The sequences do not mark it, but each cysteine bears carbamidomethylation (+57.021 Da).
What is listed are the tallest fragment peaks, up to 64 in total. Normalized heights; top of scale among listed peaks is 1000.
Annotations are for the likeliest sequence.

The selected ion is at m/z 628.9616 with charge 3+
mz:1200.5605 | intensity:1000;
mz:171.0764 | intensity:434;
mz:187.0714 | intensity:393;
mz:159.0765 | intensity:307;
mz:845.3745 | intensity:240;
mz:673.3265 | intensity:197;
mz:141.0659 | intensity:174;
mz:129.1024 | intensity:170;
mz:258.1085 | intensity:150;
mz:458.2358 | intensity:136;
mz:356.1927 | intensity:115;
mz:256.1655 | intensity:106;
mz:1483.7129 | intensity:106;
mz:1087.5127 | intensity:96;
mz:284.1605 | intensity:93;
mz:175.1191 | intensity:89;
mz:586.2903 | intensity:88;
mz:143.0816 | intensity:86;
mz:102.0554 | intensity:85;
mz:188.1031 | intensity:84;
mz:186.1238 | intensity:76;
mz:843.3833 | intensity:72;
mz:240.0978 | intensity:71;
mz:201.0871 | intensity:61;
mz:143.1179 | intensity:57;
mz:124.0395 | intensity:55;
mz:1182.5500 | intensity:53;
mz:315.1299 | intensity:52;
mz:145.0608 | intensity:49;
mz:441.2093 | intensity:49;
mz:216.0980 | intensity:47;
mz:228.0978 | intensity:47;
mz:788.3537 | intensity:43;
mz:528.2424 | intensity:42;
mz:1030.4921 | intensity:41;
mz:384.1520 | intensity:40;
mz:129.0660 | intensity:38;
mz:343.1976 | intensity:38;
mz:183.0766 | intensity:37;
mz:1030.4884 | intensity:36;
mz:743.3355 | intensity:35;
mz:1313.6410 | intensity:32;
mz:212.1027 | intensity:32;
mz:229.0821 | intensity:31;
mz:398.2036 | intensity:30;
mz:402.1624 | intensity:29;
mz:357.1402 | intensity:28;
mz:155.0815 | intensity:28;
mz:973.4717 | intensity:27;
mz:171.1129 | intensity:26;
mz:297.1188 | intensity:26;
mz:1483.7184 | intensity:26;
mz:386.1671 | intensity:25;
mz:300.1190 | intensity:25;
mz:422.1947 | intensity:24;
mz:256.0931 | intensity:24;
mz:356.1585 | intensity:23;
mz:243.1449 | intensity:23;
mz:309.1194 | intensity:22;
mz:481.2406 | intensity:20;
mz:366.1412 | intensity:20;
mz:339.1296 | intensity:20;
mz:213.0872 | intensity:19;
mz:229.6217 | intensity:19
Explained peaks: 175.1191 y1 +R, 458.2358 y4 +PGE, 229.6217 y4²⁺, 586.2903 y6 +GA, 673.3265 y7 +S, 788.3537 y8 +D, 845.3745 y9 +G, 973.4717 y10 +K, 1030.4921 y11 +G, 1087.5127 y12 +G, 1200.5605 y13 +P[+15.9949], 1313.6410 y14 +I, 1483.7129 y16 +P[+15.9949]G, 187.0714 b2 +GE, 258.1085 b3 +A, 315.1299 b4 +G, 402.1624 b5 +S, 441.2093 y4-NH3, 386.1671 y8-NH3²⁺, 1182.5500 y13-H2O, 240.0978 b3-H2O, 297.1188 b4-H2O, 384.1520 b5-H2O, 159.0765 a2, 129.0660 int. AG, 143.0816 int. P[+15.9949]G-CO, 143.1179 int. GI-CO, 145.0608 int. GS, 155.0815 int. PG, 171.0764 int. P[+15.9949]G, 171.1129 int. GI, 183.0766 int. EA-H2O, 186.1238 int. GK, 201.0871 int. EA, 216.0980 int. AGS, 228.0978 int. P[+15.9949]GG, 243.1449 int. GGK, 284.1605 int. P[+15.9949]GI, 356.1927 int. P[+15.9949]GGK, 528.2424 int. P[+15.9949]GGKGD, 102.0554 immonium E
Peptide: GEAGSP[+15.9949]GIP[+15.9949]GGKGDSGAPGER (moderate, 75%)
Measured neutral mass: 1883.863 Da

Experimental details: Sample origin: Equus caballus. Recorded for this sample: material: superficial digital flexor tendon interfascicular matrix; time: 1-2 years. Digest: trypsin. Which instrument? Q Exactive.